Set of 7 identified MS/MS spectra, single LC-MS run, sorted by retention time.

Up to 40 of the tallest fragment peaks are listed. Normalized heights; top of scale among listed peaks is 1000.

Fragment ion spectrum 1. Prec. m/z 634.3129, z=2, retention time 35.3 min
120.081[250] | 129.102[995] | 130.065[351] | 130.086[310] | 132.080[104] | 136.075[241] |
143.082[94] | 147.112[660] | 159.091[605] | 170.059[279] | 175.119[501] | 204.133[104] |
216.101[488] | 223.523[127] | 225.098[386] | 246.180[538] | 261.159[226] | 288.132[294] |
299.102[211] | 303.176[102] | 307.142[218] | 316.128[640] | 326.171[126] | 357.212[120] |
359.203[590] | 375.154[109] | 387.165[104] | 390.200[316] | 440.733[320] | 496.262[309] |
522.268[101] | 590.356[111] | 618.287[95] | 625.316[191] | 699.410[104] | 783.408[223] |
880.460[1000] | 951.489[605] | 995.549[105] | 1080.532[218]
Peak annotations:
- 159.091: Imm-W
- 175.119: y1
- 288.132: a2
- 316.128: b2
- 359.203: y3
- 387.165: b3
- 440.733: y8++
- 496.262: y4
- 522.268: PSSLH internal
- 783.408: y7
- 880.460: y8
- 951.489: y9
- 1080.532: y10
Potential peptides:
1) WEAPSSLHPSR selected as M+1 (confidence 0.99)

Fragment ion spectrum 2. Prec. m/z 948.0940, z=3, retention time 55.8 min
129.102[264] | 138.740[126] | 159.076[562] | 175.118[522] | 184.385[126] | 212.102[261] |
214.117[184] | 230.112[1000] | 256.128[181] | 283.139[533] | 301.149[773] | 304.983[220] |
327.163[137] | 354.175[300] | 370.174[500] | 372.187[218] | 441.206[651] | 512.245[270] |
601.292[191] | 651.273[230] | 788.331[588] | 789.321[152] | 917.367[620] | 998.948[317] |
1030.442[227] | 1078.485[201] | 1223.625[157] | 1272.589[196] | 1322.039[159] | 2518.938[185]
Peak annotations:
- 159.076: b2
- 175.118: y1
- 212.102: b3-H2O
- 214.117: AAA internal
- 230.112: b3
- 256.128: SPA internal
- 283.139: b4-H2O
- 301.149: b4
- 354.175: b5-H2O
- 372.187: b5
- 441.206: b6-H2O
- 512.245: b7-H2O
- 601.292: b8
- 651.273: y5
- 788.331: y6
- 917.367: y7
- 998.948: y19++
- 1030.442: y8
- 1272.589: y10
Potential peptides:
1) SAAAASAAASSPAGGGGEAQELLEHC(cam)GVC(cam)R (confidence 0.90)

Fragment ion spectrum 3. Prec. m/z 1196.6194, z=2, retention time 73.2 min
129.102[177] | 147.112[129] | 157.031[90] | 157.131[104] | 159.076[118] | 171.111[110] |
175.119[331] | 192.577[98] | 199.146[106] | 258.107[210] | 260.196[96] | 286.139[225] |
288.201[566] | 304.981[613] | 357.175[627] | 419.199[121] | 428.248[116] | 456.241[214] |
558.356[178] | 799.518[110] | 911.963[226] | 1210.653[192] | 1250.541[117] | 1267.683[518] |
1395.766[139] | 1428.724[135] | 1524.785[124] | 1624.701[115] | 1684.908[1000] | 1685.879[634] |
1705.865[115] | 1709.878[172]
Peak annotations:
- 129.102: y1-H2O
- 147.112: y1
- 171.111: b2
- 258.107: AN(deam)A internal
- 260.196: y2
- 286.139: b3
- 357.175: b4
- 428.248: a5
- 456.241: b5
- 558.356: y5
- 1210.653: y11
- 1267.683: y12
- 1395.766: y13
- 1524.785: y14
- 1709.878: y16
Potential peptides:
1) VAN(deam)AVVQNAEQGPNAEQLGQLLK (confidence 0.98)

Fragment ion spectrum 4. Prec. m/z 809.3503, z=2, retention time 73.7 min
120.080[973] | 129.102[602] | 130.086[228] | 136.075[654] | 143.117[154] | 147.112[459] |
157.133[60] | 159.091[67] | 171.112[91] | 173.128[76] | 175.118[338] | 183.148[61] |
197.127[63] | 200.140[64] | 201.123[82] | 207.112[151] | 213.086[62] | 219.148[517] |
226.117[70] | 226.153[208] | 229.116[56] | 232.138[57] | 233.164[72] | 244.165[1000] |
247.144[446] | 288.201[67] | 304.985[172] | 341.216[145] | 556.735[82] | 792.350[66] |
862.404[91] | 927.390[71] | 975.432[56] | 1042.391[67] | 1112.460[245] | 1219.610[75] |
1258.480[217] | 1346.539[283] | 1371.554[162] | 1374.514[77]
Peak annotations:
- 120.080: Imm-F
- 129.102: y1-H2O
- 130.086: y1-NH3
- 147.112: y1
- 219.148: a2
- 226.153: y2-H2O
- 244.165: y2
- 247.144: b2
- 556.735: b9++
- 1112.460: b9
- 1258.480: y10
- 1371.554: y11
Potential peptides:
1) VFITDDFHDMMPK + a sodium ion in place of a proton (+21.982 Da) (site open) (confidence 0.90)

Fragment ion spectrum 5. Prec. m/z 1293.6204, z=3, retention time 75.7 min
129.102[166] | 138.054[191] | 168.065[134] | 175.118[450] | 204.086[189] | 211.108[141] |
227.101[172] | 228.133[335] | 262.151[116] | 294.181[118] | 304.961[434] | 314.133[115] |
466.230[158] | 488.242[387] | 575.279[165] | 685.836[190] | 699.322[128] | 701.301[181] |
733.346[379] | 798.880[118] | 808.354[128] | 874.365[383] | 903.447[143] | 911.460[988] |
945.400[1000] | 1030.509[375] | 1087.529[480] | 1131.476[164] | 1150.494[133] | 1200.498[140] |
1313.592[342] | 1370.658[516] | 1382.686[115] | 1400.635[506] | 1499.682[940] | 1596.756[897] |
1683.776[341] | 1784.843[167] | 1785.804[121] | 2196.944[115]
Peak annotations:
- 175.118: y1
- 227.101: PE internal
- 262.151: y2
- 314.133: b6-H2O++
- 488.242: y4
- 575.279: y5
- 685.836: y13++
- 733.346: y7
- 798.880: y15++
- 874.365: b9
- 945.400: b10
- 1030.509: y10
- 1087.529: y11
- 1313.592: b14
- 1370.658: y13
- 1400.635: b15
- 1499.682: y14
- 1596.756: y15
- 1683.776: y16
- 1784.843: y17
Potential peptides:
1) HSSFADTGAAPSALSPESPVLATSPEPWGPSLSASPESR selected as M+1 (confidence 0.90)

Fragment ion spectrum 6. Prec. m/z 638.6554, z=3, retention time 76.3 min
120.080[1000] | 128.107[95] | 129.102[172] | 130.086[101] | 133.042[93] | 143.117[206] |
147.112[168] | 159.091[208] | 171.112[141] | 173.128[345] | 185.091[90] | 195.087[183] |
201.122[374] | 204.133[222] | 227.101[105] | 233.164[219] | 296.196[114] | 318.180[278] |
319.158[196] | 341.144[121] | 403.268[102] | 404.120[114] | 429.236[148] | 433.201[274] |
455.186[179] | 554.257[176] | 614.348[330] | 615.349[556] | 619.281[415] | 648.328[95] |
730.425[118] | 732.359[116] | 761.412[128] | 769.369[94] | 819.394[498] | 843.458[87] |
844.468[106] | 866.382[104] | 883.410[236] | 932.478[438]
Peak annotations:
- 129.102: y1-H2O
- 130.086: y1-NH3
- 147.112: y1
- 159.091: Imm-W
- 173.128: a2
- 201.122: b2
- 204.133: y2
- 227.101: PE internal
- 296.196: b3-H2O
- 319.158: y3
- 341.144: PEN internal
- 429.236: b4
- 433.201: y4
- 455.186: PENN internal
- 554.257: PENNV internal
- 619.281: y5
- 732.359: y6
- 769.369: b7
- 819.394: y7
- 866.382: b8-NH3
- 883.410: b8
- 932.478: y8
Potential peptides:
1) VTIDPENNVISIWNN(deam)GK (confidence 0.90)
2) VTIDPENNVISIWN(deam)NGK (confidence 0.05)
Positional isomers that this scan does not fully resolve.

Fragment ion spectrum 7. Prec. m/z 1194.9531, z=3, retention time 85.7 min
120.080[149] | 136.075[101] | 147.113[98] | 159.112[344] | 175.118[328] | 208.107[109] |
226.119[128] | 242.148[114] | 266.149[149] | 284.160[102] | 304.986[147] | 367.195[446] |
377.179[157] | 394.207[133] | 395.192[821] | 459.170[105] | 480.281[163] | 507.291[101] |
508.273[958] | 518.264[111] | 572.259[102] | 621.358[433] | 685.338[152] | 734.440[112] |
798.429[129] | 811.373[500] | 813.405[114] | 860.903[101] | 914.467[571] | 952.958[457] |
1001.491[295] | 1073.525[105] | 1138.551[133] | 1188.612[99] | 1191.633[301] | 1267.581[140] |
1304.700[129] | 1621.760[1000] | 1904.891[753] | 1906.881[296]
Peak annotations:
- 175.118: y1
- 208.107: b2-H2O
- 226.119: b2
- 242.148: IAG internal
- 266.149: PSV-H2O internal
- 284.160: PSV internal
- 394.207: b4-H2O
- 395.192: b4-NH3
- 459.170: DDLD internal
- 507.291: b5-H2O
- 508.273: b5-NH3
- 518.264: y4
- 621.358: b6-NH3
- 734.440: b7-NH3
- 811.373: y14++
- 860.903: y15++
- 914.467: y8
- 952.958: y17++
- 1001.491: y9
- 1073.525: y20++
- 1138.551: y10
- 1188.612: precursor-NH3+++
- 1191.633: b11-H2O
- 1267.581: y11
- 1304.700: b12-H2O
- 1621.760: y14
- 1904.891: y17
Potential peptides:
1) QPSVILLDDLDLIAGLPSVPEQEHSPEAVQSQR selected as M+2 (confidence 0.90)

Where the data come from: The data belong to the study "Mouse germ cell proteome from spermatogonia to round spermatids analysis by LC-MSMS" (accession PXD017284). The sample under study is from Mus musculus. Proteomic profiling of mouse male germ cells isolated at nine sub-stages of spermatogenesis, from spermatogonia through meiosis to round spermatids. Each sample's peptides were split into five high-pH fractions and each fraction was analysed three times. Recorded for this sample: material: male germ cells; fraction: fraction 2. The protease used was trypsin. The fragmentation method was HCD, and the measurements were made on Q Exactive HF.